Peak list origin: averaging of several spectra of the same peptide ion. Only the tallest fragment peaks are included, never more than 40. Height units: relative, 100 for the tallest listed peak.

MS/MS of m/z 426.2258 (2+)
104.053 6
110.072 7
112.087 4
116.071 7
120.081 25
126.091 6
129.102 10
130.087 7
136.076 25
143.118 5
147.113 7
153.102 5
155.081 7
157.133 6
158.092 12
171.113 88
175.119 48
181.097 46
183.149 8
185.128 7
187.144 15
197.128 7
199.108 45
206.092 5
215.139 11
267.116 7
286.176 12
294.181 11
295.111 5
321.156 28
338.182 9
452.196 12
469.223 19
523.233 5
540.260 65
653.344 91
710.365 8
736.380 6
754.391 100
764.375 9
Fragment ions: y1+ +R = 175.12, y2+ +Y = 338.18, y3+ +M = 469.22, y4+ +A = 540.26, y5+ +L = 653.34, y6+ +T = 754.39, b2+ +PT = 199.11, y1-NH3+ = 158.09, y2-NH3+ = 321.16, y3-NH3+ = 452.20, y4-NH3+ = 523.23, y6-H2O+ = 736.38, b2-H2O+ = 181.10, b3-H2O+ = 294.18, a2+ = 171.11, int(LA-CO) = 157.13, int(LA) = 185.13, int(TL-CO) = 187.14, int(TL-H2O) = 197.13, int(TL) = 215.14, int(MY-CO) = 267.12, int(TLA) = 286.18, int(MY) = 295.11, immonium M = 104.05, immonium R-NH3 = 112.09, immonium Y = 136.08
Plausible peptides: {"PTLAMYR": "99%"}
Modifications: none | Elemental formula: C38H62N10O10S | Calculated mass: 850.4371 Da | From protein: Bifunctional aldehyde-alcohol dehydrogenase AdhE (adhE, P0A9Q7) | Stretches of unproven order: none

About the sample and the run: Species sampled: Escherichia coli. Fragmentation: HCD.